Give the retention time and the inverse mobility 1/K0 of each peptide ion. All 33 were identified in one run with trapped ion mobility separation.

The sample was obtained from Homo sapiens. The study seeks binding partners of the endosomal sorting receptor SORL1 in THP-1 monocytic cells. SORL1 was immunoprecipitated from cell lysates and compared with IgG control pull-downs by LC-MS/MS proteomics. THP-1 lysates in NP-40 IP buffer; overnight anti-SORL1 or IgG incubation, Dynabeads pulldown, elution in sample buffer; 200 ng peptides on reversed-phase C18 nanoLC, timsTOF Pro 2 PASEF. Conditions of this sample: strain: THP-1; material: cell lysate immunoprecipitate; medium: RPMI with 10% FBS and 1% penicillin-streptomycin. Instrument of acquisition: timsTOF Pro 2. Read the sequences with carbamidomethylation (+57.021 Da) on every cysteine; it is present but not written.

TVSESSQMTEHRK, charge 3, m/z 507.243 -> 1/K0 0.763, RT 7.8 min
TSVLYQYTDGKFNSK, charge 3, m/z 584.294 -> 1/K0 0.849, RT 37.5 min
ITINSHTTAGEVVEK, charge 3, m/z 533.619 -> 1/K0 0.759, RT 26.9 min
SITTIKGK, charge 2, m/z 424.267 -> 1/K0 0.770, RT 8.8 min
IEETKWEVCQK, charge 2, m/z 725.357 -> 1/K0 0.989, RT 25.7 min
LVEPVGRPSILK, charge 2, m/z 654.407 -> 1/K0 0.955, RT 35.1 min
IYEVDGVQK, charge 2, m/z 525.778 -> 1/K0 0.842, RT 25.2 min
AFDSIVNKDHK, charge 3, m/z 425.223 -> 1/K0 0.711, RT 18.4 min
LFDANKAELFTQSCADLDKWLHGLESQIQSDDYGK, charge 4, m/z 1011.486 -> 1/K0 1.066, RT 66.8 min
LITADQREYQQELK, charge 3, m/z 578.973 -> 1/K0 0.828, RT 30.5 min
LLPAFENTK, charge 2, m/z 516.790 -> 1/K0 0.841, RT 35.5 min
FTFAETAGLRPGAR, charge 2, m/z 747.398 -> 1/K0 1.031, RT 38.4 min
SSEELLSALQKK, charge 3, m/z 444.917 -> 1/K0 0.757, RT 35.0 min
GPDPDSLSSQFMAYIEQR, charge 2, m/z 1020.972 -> 1/K0 1.142, RT 65.5 min
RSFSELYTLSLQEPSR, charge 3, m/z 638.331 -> 1/K0 0.911, RT 49.0 min
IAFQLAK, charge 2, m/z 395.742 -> 1/K0 0.733, RT 34.4 min
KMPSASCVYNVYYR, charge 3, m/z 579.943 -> 1/K0 0.825, RT 37.1 min
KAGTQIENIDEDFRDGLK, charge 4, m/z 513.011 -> 1/K0 0.770, RT 40.7 min
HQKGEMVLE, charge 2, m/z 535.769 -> 1/K0 0.856, RT 16.6 min
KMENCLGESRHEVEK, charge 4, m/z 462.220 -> 1/K0 0.742, RT 14.0 min
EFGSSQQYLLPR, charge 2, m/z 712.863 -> 1/K0 0.954, RT 43.2 min
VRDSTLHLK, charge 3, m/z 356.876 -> 1/K0 0.696, RT 12.4 min
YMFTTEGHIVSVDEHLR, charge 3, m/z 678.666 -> 1/K0 0.924, RT 43.2 min
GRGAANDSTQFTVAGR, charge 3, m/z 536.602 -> 1/K0 0.786, RT 21.0 min
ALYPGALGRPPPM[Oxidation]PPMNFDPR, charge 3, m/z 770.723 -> 1/K0 0.894, RT 51.7 min
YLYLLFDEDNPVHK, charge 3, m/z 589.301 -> 1/K0 0.854, RT 55.8 min
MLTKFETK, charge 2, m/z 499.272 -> 1/K0 0.827, RT 18.8 min
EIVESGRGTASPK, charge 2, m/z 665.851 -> 1/K0 1.000, RT 13.9 min
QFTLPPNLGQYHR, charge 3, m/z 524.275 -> 1/K0 0.825, RT 43.1 min
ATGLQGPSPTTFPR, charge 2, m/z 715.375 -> 1/K0 0.957, RT 37.0 min
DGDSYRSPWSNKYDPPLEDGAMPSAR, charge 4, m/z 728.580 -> 1/K0 0.879, RT 46.3 min
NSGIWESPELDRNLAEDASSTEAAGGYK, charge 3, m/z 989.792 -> 1/K0 1.038, RT 51.6 min
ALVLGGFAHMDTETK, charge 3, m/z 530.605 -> 1/K0 0.852, RT 44.6 min